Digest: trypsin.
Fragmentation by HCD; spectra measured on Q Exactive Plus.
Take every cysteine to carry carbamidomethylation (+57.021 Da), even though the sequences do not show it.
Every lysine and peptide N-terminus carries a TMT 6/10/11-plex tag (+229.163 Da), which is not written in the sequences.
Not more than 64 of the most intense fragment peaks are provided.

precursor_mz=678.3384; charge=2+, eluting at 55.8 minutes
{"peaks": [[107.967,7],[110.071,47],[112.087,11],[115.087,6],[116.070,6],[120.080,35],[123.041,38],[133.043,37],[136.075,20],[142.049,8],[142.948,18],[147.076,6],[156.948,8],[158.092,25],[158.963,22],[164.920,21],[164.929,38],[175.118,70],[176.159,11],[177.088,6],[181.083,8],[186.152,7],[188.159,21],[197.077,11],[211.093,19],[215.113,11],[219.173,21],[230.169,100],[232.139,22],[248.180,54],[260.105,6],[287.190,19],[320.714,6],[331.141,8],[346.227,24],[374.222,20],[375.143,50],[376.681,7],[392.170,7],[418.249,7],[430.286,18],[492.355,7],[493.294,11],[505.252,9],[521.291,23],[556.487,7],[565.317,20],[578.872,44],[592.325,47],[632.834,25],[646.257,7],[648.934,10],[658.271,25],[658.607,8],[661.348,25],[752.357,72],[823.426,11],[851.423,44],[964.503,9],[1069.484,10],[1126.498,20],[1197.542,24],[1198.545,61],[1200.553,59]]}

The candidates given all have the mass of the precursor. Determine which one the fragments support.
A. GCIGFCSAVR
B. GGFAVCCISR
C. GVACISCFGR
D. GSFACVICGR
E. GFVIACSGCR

Choose D, GSFACVICGR. Matching b and y ions: 3 for A, 3 for B, 4 for C, 12 for D and 5 for E.

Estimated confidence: 0.99
Matched peaks:
| m/z | ion |
|---|---|
| 175.118 | y1 |
| 232.139 | y2 |
| 392.170 | y3 |
| 505.252 | y4 |
| 1069.484 | y9 |
| 287.190 | b1 |
| 374.222 | b2 |
| 521.291 | b3 |
| 592.325 | b4 |
| 752.357 | b5 |
| 851.423 | b6 |
| 964.503 | b7 |
| 158.092 | y1-NH3 |
| 215.113 | y2-NH3 |
| 375.143 | y3-NH3 |
| 346.227 | a2 |
| 493.294 | a3 |
| 823.426 | a6 |
| 331.141 | int(ACV) |
| 112.087 | immonium R-NH3 |
| 120.080 | immonium F |
| 133.043 | immonium C(cam) |
| 230.169 | tag ion |